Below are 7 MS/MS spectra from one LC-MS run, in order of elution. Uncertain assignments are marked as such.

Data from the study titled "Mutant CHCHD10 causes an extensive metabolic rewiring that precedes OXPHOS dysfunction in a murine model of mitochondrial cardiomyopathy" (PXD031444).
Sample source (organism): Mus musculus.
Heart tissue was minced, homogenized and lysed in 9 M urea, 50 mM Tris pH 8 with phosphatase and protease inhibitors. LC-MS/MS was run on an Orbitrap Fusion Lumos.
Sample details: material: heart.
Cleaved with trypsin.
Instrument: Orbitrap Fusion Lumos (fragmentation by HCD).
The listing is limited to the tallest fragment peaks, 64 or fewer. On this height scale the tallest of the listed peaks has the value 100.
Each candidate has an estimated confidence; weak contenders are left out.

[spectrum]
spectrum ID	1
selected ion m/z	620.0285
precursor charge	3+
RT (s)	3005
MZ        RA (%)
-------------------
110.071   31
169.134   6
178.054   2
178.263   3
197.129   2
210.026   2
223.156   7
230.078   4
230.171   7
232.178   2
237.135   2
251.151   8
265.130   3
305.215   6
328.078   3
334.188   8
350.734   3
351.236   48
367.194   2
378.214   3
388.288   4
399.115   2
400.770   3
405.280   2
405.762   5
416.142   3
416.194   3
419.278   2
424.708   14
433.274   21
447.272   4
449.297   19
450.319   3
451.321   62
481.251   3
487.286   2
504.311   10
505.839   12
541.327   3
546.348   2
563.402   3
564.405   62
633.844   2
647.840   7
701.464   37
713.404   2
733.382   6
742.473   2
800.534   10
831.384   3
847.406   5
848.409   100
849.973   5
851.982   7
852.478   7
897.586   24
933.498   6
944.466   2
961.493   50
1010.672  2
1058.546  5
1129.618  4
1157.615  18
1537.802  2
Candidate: (tmtpro)-QADNDLPVHLK(tmtpro) (99%)
Ion assignments: immonium H = 110.07 | internal PV-CO = 169.13 | internal PV = 197.13 | internal HL-CO = 223.16 | internal DN = 230.08 | internal VH = 237.14 | internal HL = 251.15 | cleaved tag = 305.22 | internal PVH = 334.19 | y3^2 = 351.24 | y4^2 = 400.77 | a1 = 405.28 | internal ADND = 416.14 | b1 = 433.27 | internal LPVH = 447.27 | y5^2 = 449.30 | y1 = 451.32 | b2-NH3 = 487.29 | b2 = 504.31 | y6^2 = 505.84 | y2 = 564.41 | b9^2 = 647.84 | y3 = 701.46 | y10^2 = 713.40 | b4 = 733.38 | y4 = 800.53 | b5-NH3 = 831.38 | b5 = 848.41 | y5 = 897.59 | a6 = 933.50 | b6-NH3 = 944.47 | b6 = 961.49 | y6 = 1010.67 | b7 = 1058.55 | a8 = 1129.62 | b8 = 1157.62

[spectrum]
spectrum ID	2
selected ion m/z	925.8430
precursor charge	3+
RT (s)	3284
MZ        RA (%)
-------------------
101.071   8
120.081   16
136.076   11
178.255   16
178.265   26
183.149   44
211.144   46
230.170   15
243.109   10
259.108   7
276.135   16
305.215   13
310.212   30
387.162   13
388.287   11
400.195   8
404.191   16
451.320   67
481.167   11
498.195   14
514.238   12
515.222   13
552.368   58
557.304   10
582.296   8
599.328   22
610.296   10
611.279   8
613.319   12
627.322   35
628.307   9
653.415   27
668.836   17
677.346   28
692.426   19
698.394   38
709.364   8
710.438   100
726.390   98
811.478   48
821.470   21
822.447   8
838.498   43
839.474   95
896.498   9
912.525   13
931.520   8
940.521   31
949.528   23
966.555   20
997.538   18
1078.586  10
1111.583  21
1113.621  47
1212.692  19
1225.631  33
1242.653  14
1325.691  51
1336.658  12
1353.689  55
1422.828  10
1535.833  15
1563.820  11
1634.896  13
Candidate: RNENLVITGNNQPIVFQQGTTK(tmtpro) (99%)
Ion assignments: immonium Q = 101.07 | immonium F = 120.08 | internal PI-CO = 183.15 | internal PI = 211.14 | internal NQ = 243.11 | internal FQ = 276.14 | cleaved tag = 305.22 | internal PIV = 310.21 | internal TGNN = 387.16 | b3 = 400.20 | internal FQQ = 404.19 | y1 = 451.32 | b4 = 514.24 | y2 = 552.37 | a5 = 599.33 | b5-NH3 = 610.30 | b11^2 = 613.32 | b5 = 627.32 | y3 = 653.42 | b12-NH3^2 = 668.84 | b12^2 = 677.35 | y4-H2O = 692.43 | a6 = 698.39 | b6-NH3 = 709.36 | y4 = 710.44 | b6 = 726.39 | a7 = 811.48 | b7-H2O = 821.47 | b7-NH3 = 822.45 | y5 = 838.50 | b7 = 839.47 | a8 = 912.53 | b8 = 940.52 | y6-NH3 = 949.53 | y6 = 966.56 | b9 = 997.54 | b10 = 1111.58 | y7 = 1113.62 | y8 = 1212.69 | b11 = 1225.63 | a12 = 1325.69 | b12-NH3 = 1336.66 | b12 = 1353.69 | y10 = 1422.83 | a14 = 1535.83 | b14 = 1563.82

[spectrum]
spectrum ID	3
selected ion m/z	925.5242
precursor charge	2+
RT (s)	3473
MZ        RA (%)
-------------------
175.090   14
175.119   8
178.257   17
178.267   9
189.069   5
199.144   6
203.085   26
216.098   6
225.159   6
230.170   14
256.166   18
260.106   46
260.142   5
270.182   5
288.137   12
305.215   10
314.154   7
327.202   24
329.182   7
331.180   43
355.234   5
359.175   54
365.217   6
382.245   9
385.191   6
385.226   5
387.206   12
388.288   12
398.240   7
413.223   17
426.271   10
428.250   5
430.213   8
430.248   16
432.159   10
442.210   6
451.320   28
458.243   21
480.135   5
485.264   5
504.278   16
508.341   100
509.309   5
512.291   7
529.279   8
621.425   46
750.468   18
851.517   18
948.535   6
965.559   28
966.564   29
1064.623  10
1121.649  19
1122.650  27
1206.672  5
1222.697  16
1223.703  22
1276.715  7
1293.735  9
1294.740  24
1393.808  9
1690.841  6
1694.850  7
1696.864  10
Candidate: AMGVVVATGVNTEIGK(tmtpro) (99%)
Ion assignments: a2 = 175.09 | internal MG = 189.07 | internal VV = 199.14 | b2 = 203.09 | internal NT = 216.10 | internal GVV = 256.17 | b3 = 260.11 | internal VVA = 270.18 | internal MGV = 288.14 | cleaved tag = 305.22 | internal VATG = 329.18 | a4 = 331.18 | internal GVVV = 355.23 | b4 = 359.18 | internal MGVV = 387.21 | a5 = 430.25 | y1 = 451.32 | b5 = 458.24 | y2 = 508.34 | y3 = 621.43 | y4 = 750.47 | y5 = 851.52 | y6-NH3 = 948.54 | y6 = 965.56 | y6+i = 966.56 | y7 = 1064.62 | y8 = 1121.65 | y9 = 1222.70 | y9+i = 1223.70 | y10-NH3 = 1276.72 | y10 = 1293.74

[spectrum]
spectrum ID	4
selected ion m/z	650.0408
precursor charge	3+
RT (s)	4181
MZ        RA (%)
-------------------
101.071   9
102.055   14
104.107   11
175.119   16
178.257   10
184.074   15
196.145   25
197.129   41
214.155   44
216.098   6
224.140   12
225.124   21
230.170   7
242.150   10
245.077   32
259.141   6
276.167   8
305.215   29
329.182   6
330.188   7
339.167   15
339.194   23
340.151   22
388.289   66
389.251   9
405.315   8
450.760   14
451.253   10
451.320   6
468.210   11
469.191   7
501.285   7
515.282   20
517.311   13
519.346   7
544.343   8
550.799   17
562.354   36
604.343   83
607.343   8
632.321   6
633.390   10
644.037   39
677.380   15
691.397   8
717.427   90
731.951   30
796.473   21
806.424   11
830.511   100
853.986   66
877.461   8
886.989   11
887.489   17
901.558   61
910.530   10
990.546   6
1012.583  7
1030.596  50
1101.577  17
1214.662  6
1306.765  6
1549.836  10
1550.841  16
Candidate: QLDEK(tmtpro)EALISQLTR (99%)
Ion assignments: a1 = 101.07 | immonium E = 102.06 | y1 = 175.12 | a2 = 214.16 | internal SQ = 216.10 | b2-H2O = 224.14 | b2-NH3 = 225.12 | b2 = 242.15 | internal DE = 245.08 | y2-NH3 = 259.14 | y2 = 276.17 | cleaved tag = 305.22 | a3 = 329.18 | b3-H2O = 339.17 | b3-NH3 = 340.15 | y3 = 389.25 | b5-H2O^2 = 450.76 | b5-NH3^2 = 451.25 | b4-H2O = 468.21 | b4-NH3 = 469.19 | b6-H2O^2 = 515.28 | y4 = 517.31 | internal EK(tmtpro)-H2O = 544.34 | b7-H2O^2 = 550.80 | internal EK(tmtpro) = 562.35 | y5 = 604.34 | b8-H2O^2 = 607.34 | internal K(tmtpro)EA = 633.39 | parent-H2O^3 = 644.04 | internal DEK(tmtpro) = 677.38 | internal EK(tmtpro)E = 691.40 | y6 = 717.43 | y10^2 = 731.95 | y11^2 = 796.47 | internal DEK(tmtpro)E = 806.42 | y7 = 830.51 | y12^2 = 853.99 | y13^2 = 910.53 | y9-H2O = 1012.58 | y9 = 1030.60 | b7-NH3 = 1101.58 | b8-NH3 = 1214.66

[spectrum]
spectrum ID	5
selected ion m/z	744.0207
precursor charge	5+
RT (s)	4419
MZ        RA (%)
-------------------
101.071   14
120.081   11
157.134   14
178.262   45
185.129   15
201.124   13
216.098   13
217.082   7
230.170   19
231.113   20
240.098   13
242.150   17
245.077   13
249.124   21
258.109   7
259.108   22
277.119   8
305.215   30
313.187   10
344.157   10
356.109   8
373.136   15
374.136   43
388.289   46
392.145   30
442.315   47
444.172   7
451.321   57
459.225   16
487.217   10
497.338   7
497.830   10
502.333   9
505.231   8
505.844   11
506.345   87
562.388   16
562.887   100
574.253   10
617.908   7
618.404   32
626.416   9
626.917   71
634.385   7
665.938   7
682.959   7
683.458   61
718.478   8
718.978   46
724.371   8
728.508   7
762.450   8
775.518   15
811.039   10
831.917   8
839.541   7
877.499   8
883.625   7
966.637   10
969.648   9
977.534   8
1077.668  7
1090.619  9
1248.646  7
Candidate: EFDISQQNSK(tmtpro)IEDEQALALQLQK(tmtpro)K(tmtpro) (99%)
Ion assignments: immonium Q = 101.07 | immonium F = 120.08 | internal AL-CO = 157.13 | internal AL = 185.13 | internal IS = 201.12 | internal SQ = 216.10 | internal ED-CO = 217.08 | internal EQ-H2O = 240.10 | internal LQ = 242.15 | internal ED = 245.08 | a2 = 249.12 | internal EQ = 258.11 | b2-H2O = 259.11 | b2 = 277.12 | cleaved tag = 305.22 | internal QAL = 313.19 | internal SQQ = 344.16 | internal DEQ = 373.14 | b3-H2O = 374.14 | b3 = 392.15 | y2^2 = 442.32 | internal DEQA = 444.17 | y1 = 451.32 | b4-H2O = 487.22 | y3-NH3^2 = 497.83 | b4 = 505.23 | y3^2 = 506.35 | y4^2 = 562.89 | b5-H2O = 574.25 | y5-NH3^2 = 618.40 | y5^2 = 626.92 | internal NSK(tmtpro) = 634.39 | y6^2 = 683.46 | y7^2 = 718.98 | internal QNSK(tmtpro) = 762.45 | y8^2 = 775.52 | y9^2 = 811.04 | y2 = 883.63

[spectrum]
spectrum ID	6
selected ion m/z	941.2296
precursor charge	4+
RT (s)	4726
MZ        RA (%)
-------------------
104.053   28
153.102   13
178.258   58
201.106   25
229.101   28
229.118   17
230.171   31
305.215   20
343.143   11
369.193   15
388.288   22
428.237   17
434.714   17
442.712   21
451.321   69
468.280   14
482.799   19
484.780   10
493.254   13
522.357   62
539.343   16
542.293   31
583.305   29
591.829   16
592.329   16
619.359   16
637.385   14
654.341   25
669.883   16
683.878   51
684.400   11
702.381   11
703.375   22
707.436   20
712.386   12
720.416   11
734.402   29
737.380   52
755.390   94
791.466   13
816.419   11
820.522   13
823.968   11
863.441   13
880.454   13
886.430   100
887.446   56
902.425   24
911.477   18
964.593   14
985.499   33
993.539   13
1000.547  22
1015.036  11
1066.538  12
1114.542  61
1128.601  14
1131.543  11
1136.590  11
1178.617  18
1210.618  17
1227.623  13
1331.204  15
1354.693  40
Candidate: (tmtpro)-YDATMVEINPMVEDSDGK(tmtpro)VLC(cam)M(ox)DAK(tmtpro) at M+2 (60%); or (tmtpro)-YDATMVEINPM(ox)VEDSDGK(tmtpro)VLC(cam)MDAK(tmtpro) at M+2 (25%)
Ion assignments, taking the likeliest candidate: immonium M = 104.05 | cleaved tag = 305.22 | internal NPM = 343.14 | y1 = 451.32 | b1 = 468.28 | y2 = 522.36 | b2 = 583.31 | y3 = 637.39 | b3 = 654.34 | b4-H2O = 737.38 | b4 = 755.39 | y5-CH4SO = 880.45 | b5 = 886.43 | b6 = 985.50 | y6-CH4SO = 993.54 | b7 = 1114.54 | b8 = 1227.62

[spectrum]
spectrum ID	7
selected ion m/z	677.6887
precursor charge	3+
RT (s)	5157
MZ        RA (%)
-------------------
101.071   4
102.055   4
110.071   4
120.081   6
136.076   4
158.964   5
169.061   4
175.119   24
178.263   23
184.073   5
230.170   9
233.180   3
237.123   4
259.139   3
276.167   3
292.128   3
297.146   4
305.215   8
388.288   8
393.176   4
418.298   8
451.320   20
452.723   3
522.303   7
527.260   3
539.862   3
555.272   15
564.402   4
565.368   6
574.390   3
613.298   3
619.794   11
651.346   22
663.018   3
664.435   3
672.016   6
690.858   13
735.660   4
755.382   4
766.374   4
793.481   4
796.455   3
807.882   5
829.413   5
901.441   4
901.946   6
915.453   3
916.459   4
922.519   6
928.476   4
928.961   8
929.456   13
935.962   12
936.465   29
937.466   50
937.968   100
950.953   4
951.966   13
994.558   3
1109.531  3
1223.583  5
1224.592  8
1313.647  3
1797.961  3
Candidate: (tmtpro)-LFVEEAIHDEFVTR and a sodium ion in place of a proton (+21.982 Da), position not fixed by the fragments (90%)
Ion assignments: immonium E = 102.06 | immonium H = 110.07 | immonium F = 120.08 | y1 = 175.12 | y2-NH3 = 259.14 | y2 = 276.17 | cleaved tag = 305.22 | b1 = 418.30 | y4 = 522.30 | y9^2 = 555.27 | b2 = 565.37 | y10^2 = 619.79 | y5 = 651.35 | b3 = 664.44 | parent-NH3^3 = 672.02 | b9^2 = 690.86 | b10^2 = 755.38 | b4 = 793.48 | b5 = 922.52 | y9 = 1109.53